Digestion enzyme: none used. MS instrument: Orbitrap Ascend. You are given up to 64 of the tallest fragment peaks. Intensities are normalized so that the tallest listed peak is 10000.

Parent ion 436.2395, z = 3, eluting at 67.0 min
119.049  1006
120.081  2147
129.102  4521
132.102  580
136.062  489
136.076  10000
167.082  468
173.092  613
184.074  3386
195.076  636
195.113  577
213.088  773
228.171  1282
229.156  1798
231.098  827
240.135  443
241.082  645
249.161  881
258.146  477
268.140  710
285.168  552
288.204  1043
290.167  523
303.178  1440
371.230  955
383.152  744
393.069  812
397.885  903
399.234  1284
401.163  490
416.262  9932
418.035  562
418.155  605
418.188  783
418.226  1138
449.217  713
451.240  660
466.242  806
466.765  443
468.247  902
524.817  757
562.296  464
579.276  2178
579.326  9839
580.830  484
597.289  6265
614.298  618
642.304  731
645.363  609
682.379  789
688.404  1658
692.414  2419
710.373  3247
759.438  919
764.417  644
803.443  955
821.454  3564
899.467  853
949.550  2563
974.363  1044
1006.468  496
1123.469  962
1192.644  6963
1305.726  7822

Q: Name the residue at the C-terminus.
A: Leucine or isoleucine, symbol L/I.

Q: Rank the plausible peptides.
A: EEVKELYQRL, probability 99%

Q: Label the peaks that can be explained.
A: 132.102 (y1), 136.076 (imm Y), 228.171 (internal-VK), 231.098 (a2), 240.135 (internal-KE-18), 241.082 (b2-18), 258.146 (internal-KE), 285.168 (internal-QR), 288.204 (y2), 290.167 (y4(2+)), 371.230 (internal-KEL), 399.234 (y3-17), 416.262 (y3), 466.765 (y7-17(2+)), 468.247 (b4-18), 524.817 (y8(2+)), 562.296 (y4-17), 579.326 (y4), 597.289 (b5-18), 692.414 (y5), 710.373 (b6-18), 803.443 (y6-18), 821.454 (y6), 949.550 (y7)

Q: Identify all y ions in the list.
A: y1, y2, y3, y4, y5, y6, y7 and y8.